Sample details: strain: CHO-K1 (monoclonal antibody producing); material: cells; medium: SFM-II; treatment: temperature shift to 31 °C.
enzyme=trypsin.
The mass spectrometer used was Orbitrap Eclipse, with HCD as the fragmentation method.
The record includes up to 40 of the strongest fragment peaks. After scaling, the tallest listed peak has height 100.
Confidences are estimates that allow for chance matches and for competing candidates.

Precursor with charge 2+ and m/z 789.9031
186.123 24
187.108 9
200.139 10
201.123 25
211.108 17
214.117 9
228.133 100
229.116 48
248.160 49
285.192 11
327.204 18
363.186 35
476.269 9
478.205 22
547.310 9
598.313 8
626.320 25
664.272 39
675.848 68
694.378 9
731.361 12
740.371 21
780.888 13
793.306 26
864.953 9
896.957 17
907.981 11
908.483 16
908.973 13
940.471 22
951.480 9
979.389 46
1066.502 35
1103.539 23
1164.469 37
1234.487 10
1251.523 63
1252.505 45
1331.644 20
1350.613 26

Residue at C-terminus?
K = lysine.

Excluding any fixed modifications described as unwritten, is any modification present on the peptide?
No, there is none to report.

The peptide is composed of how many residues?
Length: 14 residues.

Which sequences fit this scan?
VEVGKDQEFAIDTK 99%

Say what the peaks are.
186.123 int GK, 201.123 a2, 211.108 b2-H2O, 229.116 b2, 248.160 y2, 285.192 int VGK, 363.186 y3, 476.269 y4, 547.310 y5, 626.320 y11(2+), 675.848 y12(2+), 694.378 y6, 731.361 y13-H2O(2+), 740.371 y13(2+), 780.888 precursor-H2O(2+), 951.480 y8, 1066.502 y9, 1103.539 b10, 1331.644 b12